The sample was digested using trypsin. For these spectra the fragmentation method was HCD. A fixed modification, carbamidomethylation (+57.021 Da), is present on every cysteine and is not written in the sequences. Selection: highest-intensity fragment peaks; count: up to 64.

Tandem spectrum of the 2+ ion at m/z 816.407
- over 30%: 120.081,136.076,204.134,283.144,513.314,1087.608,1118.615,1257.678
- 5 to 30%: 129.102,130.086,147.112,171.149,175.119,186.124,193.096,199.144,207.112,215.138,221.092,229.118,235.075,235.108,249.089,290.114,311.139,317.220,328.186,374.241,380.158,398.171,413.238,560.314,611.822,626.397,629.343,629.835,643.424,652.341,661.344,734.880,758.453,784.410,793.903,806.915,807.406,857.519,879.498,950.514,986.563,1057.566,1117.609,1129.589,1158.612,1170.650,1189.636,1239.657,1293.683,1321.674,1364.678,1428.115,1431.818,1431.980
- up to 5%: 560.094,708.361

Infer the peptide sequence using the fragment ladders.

Given a precursor m/z of 816.407 and a charge of 2+, the neutral mass equals 1630.799 Da.

Start at 19.018 (water plus a proton) and follow the y series from the C-terminus:
y1 147.112: +128.094 = K
y2 204.134: +57.022 = G
y3 317.220: +113.086 = L/I
y4 374.241: +57.021 = G
y6 643.424: +269.183 = possibly L/I + R
y7 758.453: +115.029 = D
y8 857.519: +99.066 = V
y9 986.563: +129.044 = E
y10 1087.608: +101.045 = T
y12 1321.674: +234.066 = possibly M(+15.99) + S
From the last y ion up to MH+: 310.13 = possibly F + Y

Series: b; read from: N-terminus; start: a proton (1.007):
b2 311.139: +310.132 = possibly F + Y
b3 398.171: +87.032 = S

The complement of y 1087.608 lies 147.04 from b 398.171: M(+15.99)

So far the sequence reads [310.132 Da]SM[Oxidation]TEVD[269.183 Da]GLGK, with masses in place of the unread parts. Each L may be isoleucine.

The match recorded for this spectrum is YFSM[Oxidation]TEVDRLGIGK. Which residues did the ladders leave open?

310.132 = YF (calculated 310.132)
269.183 = RL (calculated 269.185)
Total: 1630.802 Da calculated, 1630.799 Da from the precursor.

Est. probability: 0.99
Assignments: 147.112 (y1+) | 204.134 (y2+) | 317.220 (y3+) | 374.241 (y4+) | 643.424 (y6+) | 758.453 (y7+) | 857.519 (y8+) | 986.563 (y9+) | 1087.608 (y10+) | 1321.674 (y12+) | 661.344 (y12++) | 734.880 (y13++) | 311.139 (b2+) | 398.171 (b3+) | 129.102 (y1-H2O+) | 130.086 (y1-NH3+) | 186.124 (y2-H2O+) | 626.397 (y6-NH3+) | 1170.650 (y11-CH4SO+) | 1257.678 (y12-CH4SO+) | 629.343 (y12-CH4SO++) | 652.341 (y12-H2O++) | 380.158 (b3-H2O+) | 1364.678 (b12-CH4SO+) | 283.144 (a2+) | 784.410 (parent-CH4SO++) | 807.406 (parent-H2O++) | 207.112 (internal FS-CO) | 229.118 (internal EV) | 235.075 (internal SM[Oxidation]) | 235.108 (internal FS) | 249.089 (internal M[Oxidation]T) | 120.081 (Imm-F) | 136.076 (Imm-Y)